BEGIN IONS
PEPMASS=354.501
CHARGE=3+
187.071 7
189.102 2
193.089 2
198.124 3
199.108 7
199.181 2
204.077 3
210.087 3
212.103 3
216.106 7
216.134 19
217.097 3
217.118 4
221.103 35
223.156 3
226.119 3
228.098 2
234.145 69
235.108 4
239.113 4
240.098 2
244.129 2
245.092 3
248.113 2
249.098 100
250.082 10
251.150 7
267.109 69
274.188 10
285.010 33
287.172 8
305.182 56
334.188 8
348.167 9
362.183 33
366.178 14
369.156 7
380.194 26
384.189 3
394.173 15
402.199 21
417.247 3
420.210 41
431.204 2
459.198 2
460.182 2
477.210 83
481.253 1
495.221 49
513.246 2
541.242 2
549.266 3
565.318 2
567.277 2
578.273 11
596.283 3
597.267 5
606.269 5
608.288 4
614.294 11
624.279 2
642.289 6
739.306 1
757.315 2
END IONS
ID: EHLDFDASK, almost certain, 99%
Modifications: none
Elemental formula: C46H68N12O17
Neutral mass: 1060.481 Da
Ions assigned: 234.15 y2, 305.18 y3, 420.21 y4, 567.28 y5, 267.11 b2, 380.19 b3, 495.22 b4, 248.11 b4++, 642.29 b5, 757.32 b6, 216.13 y2-H2O, 217.12 y2-NH3, 287.17 y3-H2O, 402.20 y4-H2O, 549.27 y5-H2O, 249.10 b2-H2O, 362.18 b3-H2O, 477.21 b4-H2O, 624.28 b5-H2O, 739.31 b6-H2O, 239.11 a2, 614.29 a5, 187.07 internal DA, 223.16 internal HL-CO, 251.15 internal HL, 366.18 internal HLD, 513.25 internal HLDF

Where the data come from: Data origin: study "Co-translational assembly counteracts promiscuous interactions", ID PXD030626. Species: Saccharomyces cerevisiae. The sample: material: affinity pull-down eluate. The digest was prepared with trypsin. Instrument: Orbitrap Fusion Lumos. Fragment peaks have been charge-reduced to 1+ wherever their charge could be determined.